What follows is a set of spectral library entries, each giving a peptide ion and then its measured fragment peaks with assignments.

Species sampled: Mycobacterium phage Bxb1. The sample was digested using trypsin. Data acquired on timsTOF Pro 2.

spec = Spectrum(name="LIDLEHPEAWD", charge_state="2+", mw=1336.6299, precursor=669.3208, peak_list=[(227.175, 7, "b2"), (302.108, 7, "y2-H2O"), (321.123, 6), (342.198, 11, "b3"), (391.162, 6, "y3"), (460.175, 6), (468.220, 10), (476.218, 6), (495.211, 16), (509.762, 6, "b9++"), (532.309, 6), (548.903, 8), (564.240, 8), (581.250, 7), (588.805, 43), (598.642, 10), (601.033, 7), (602.800, 20, "b10++"), (613.280, 6), (617.251, 32, "y5"), (622.292, 6), (721.387, 12, "b6"), (722.379, 5), (754.316, 20, "y6"), (794.347, 5), (809.366, 6), (885.356, 6), (905.423, 6), (919.481, 7), (950.449, 6), (973.447, 6), (978.417, 11, "y8-H2O"), (991.506, 7), (996.439, 13, "y8"), (1018.513, 60, "b9"), (1021.506, 5), (1091.507, 6), (1111.465, 100, "y9"), (1204.606, 5, "b10"), (1386.521, 6)])
Confidence in the match: 99%

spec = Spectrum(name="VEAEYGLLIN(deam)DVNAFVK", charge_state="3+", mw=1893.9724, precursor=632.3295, peak_list=[(227.172, 6, "int LL"), (300.153, 8, "b3"), (318.173, 5), (334.175, 9, "int YGL"), (416.174, 6), (465.285, 5), (498.179, 5), (511.274, 6), (515.210, 9), (542.286, 5), (544.276, 5), (550.213, 9), (551.207, 5), (563.213, 5), (578.320, 19, "y5"), (592.255, 6, "b5"), (628.297, 5), (645.249, 6), (649.278, 36, "b6"), (651.275, 8), (662.272, 10), (663.282, 22), (664.297, 8), (671.355, 6), (677.391, 17, "y6"), (701.375, 5), (705.352, 5), (712.387, 9), (718.412, 10), (733.356, 7), (734.376, 7), (746.405, 9), (748.359, 6), (761.345, 4), (762.360, 42, "b7"), (792.422, 13, "y7"), (875.443, 18, "b8"), (907.449, 100, "y8"), (1020.530, 44, "y9"), (1133.618, 5, "y10")])
Confidence in the match: 99%

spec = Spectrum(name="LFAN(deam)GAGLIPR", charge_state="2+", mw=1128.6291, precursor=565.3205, peak_list=[(233.162, 11, "a2"), (261.158, 5, "b2"), (272.171, 3, "y2"), (287.177, 2), (329.178, 3), (368.195, 2), (372.150, 2), (385.256, 4, "y3"), (387.208, 2), (399.724, 2, "y8++"), (400.219, 3), (435.747, 4), (436.242, 2), (447.216, 2, "b4"), (472.181, 2), (485.238, 2), (498.338, 6, "y4"), (499.771, 2), (513.771, 3), (514.279, 2), (555.359, 23, "y5"), (597.336, 2), (604.295, 2), (614.283, 4, "b7-H2O"), (626.393, 13, "y6"), (634.795, 3), (667.404, 2), (683.414, 33, "y7"), (699.377, 2), (745.384, 2, "b8"), (752.427, 3), (781.421, 7, "y8-NH3"), (797.456, 8), (798.443, 50, "y8"), (850.477, 2), (851.466, 3), (860.491, 3), (868.489, 12), (869.481, 100, "y9"), (1016.544, 10, "y10")])
Confidence in the match: 99%

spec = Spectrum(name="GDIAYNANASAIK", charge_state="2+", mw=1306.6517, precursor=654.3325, peak_list=[(258.142, 6, "a3"), (260.192, 5, "y2"), (286.139, 19, "b3"), (329.181, 6, "y7-NH3++"), (331.232, 7, "y3"), (336.116, 5), (349.146, 4, "int AYN"), (357.174, 18, "b4"), (388.124, 4), (418.264, 10, "y4"), (471.216, 4), (475.213, 5), (476.247, 5, "y9++"), (489.297, 5, "y5"), (493.542, 5), (511.219, 5), (520.238, 8, "b5"), (568.304, 7, "y11++"), (603.343, 13, "y6"), (614.314, 4), (617.242, 4), (634.285, 5, "b6"), (674.380, 34, "y7"), (694.338, 7), (695.338, 9), (723.335, 4), (745.321, 9), (774.346, 5), (777.383, 4), (788.422, 100, "y8"), (810.361, 5), (891.399, 6), (927.414, 4), (934.453, 5, "y9-NH3"), (934.478, 6), (935.468, 5), (951.483, 86, "y9"), (972.434, 5), (1005.497, 8, "y10-NH3"), (1022.523, 41, "y10")])
Confidence in the match: 99%

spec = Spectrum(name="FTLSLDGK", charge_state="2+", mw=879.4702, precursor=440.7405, peak_list=[(205.135, 1), (221.127, 6, "a2"), (249.119, 3, "b2"), (260.199, 1), (286.137, 1, "int LDG"), (296.195, 1), (298.191, 2), (301.148, 3, "y3-H2O"), (302.130, 2, "y3-NH3"), (302.167, 4, "int TLS"), (316.146, 4, "int SLD"), (316.197, 1), (319.158, 15, "y3"), (344.194, 5, "b3-H2O"), (358.200, 2, "y7-H2O++"), (368.806, 1), (379.230, 2), (399.176, 2), (414.228, 2, "y4-H2O"), (429.231, 2, "int LSLD"), (430.229, 2), (432.243, 15, "y4"), (466.228, 1), (468.241, 3), (494.263, 1), (496.236, 1), (501.264, 8, "y5-H2O"), (519.275, 66, "y5"), (529.257, 4), (530.289, 3), (585.265, 1), (596.339, 1), (614.347, 13, "y6-H2O"), (632.357, 100, "y6"), (689.383, 3), (715.390, 8, "y7-H2O"), (716.405, 3), (725.380, 2), (733.402, 64, "y7"), (743.391, 11)])
Confidence in the match: 99%

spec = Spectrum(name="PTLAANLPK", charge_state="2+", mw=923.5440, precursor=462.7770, peak_list=[(212.101, 9), (225.120, 9), (244.164, 38, "y2"), (285.199, 8), (294.179, 14, "b3-H2O"), (298.210, 8), (357.247, 33, "y3"), (370.210, 14), (381.246, 7), (383.225, 7, "b4"), (388.254, 8), (439.274, 11), (441.264, 14), (454.261, 7, "b5"), (467.271, 8), (480.244, 6), (481.242, 12), (513.301, 12), (525.300, 6, "y5-NH3"), (539.305, 8), (542.325, 16, "y5"), (550.303, 7, "b6-H2O"), (552.352, 7), (567.334, 7), (568.308, 6, "b6"), (570.312, 7), (580.343, 7), (584.336, 33), (586.349, 7), (613.362, 77, "y6"), (624.330, 7), (653.393, 22, "a7"), (680.003, 7), (681.377, 9, "b7"), (726.443, 71, "y7"), (728.443, 22), (810.494, 14), (811.481, 7), (827.495, 100, "y8"), (837.477, 13)])
Confidence in the match: 99%